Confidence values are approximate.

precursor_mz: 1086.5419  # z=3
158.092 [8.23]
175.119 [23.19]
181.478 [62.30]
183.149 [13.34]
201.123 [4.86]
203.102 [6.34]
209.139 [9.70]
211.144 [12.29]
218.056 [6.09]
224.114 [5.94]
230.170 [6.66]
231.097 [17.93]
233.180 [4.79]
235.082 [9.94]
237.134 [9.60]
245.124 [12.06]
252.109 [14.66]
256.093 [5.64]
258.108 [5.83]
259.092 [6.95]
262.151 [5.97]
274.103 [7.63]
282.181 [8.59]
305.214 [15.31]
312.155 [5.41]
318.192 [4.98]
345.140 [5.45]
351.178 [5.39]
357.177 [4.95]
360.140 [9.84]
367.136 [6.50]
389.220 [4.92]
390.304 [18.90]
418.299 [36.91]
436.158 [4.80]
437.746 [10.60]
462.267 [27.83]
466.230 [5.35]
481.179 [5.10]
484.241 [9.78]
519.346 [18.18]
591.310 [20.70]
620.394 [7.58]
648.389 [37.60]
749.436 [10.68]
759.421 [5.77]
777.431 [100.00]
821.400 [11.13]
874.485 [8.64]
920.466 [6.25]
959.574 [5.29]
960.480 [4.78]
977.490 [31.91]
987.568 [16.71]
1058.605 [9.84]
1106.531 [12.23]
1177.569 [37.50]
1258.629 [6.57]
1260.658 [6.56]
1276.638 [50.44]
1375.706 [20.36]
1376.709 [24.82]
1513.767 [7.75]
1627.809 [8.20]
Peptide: [TMTpro]-LTEEPLASDAANDNHVVAEGVTEESLSR - 0.99
Mods: a TMTpro tag on the N-terminus
Error: +0.6 ppm
Bonds covered: 19 of 27
Organism: Mus musculus
Residues the ladder does not order: S8-D9, A10-H15, T22-E23, S25-L26
Explained peaks:
  158.092 y_1-NH3
  175.119 y_1
  183.149 internal PL-CO
  201.123 internal VT
  203.102 internal TE-CO
  209.139 internal HV-CO
  211.144 internal PL
  224.114 internal NH-CO
  231.097 internal TE
  237.134 internal HV
  245.124 y_2-NH3
  252.109 internal NH
  256.093 internal ASD-H2O
  258.108 internal DAA
  259.092 internal EE
  262.151 y_2
  274.103 internal ASD
  282.181 internal PLA
  305.214 cleaved tag
  345.140 internal ASDA
  351.178 internal NHV
  357.177 internal VAEG
  360.140 internal TEE
  367.136 internal DNH
  390.304 a_1
  418.299 b_1
  462.267 y_4
  481.179 internal NDNH
  484.241 internal PLASD
  519.346 b_2
  591.310 y_5
  620.394 a_3
  648.389 b_3
  749.436 a_4
  759.421 b_4-H2O
  777.431 b_4
  821.400 y_7
  874.485 b_5
  920.466 y_8
  959.574 a_6
  977.490 y_9
  987.568 b_6
  1058.605 b_7
  1106.531 y_10
  1177.569 y_11
  1258.629 y_12-H2O
  1260.658 b_9
  1276.638 y_12
  1375.706 y_13
  1376.709 y_13 isotope

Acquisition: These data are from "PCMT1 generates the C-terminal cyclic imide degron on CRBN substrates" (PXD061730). Species in the dataset: Homo sapiens and Mus musculus. Conditions of this sample: run type: fraction series; material: hippocampus; tmt channels: wild type and Crbn knockout mice (4 each); fraction: 7. The protease used was trypsin. MS instrument: Orbitrap Eclipse | fragmentation: HCD.